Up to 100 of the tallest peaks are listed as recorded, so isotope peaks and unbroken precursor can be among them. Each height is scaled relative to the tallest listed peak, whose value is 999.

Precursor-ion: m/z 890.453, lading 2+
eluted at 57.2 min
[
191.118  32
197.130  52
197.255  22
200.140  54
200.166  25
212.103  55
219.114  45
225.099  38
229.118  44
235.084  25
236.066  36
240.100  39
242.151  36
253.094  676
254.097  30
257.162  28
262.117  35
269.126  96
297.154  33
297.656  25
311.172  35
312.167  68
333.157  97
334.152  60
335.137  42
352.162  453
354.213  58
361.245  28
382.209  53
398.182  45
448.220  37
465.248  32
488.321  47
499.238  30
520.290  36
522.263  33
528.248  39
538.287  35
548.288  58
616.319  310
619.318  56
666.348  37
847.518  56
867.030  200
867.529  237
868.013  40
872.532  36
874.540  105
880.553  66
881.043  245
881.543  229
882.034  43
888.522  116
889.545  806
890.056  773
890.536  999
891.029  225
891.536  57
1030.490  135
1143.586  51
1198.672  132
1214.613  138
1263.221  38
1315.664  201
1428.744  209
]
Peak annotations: 616.319 [y5], 1030.490 [y9], 1143.586 [y10], 1214.613 [y11], 1315.664 [y12], 1428.744 [y13], 253.094 [b2], 352.162 [b3], 465.248 [b4], 312.167 [y3-NH3], 235.084 [b2-H2O], 334.152 [b3-H2O], 548.288 [b5-H2O], 619.318 [b6-H2O], 225.099 [a2], 254.097 [b2 M+1]
Matches:
1. DHVLTALTTPDWTPGR: 0.90
PTMs: none | Calculated monoisotopic mass: 1778.8951 Da | Explained intensity: 31% | Observed mass: 1778.891 Da | Order taken from the database: D1-H2, T8-D11, W12-R16

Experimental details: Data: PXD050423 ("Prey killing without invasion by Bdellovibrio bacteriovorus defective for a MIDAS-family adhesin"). The sample: organism: Escherichia coli prey with Bdellovibrio bacteriovorus predator; strain: B. bacteriovorus HD100 Δbd0875 on E. coli S17-1; material: empty bdelloplasts enriched by Percoll gradient; genotype: predator deletion of bd0875 (MIDAS adhesin). Digested with trypsin. Mass spectrometer Q Exactive, fragmentation HCD.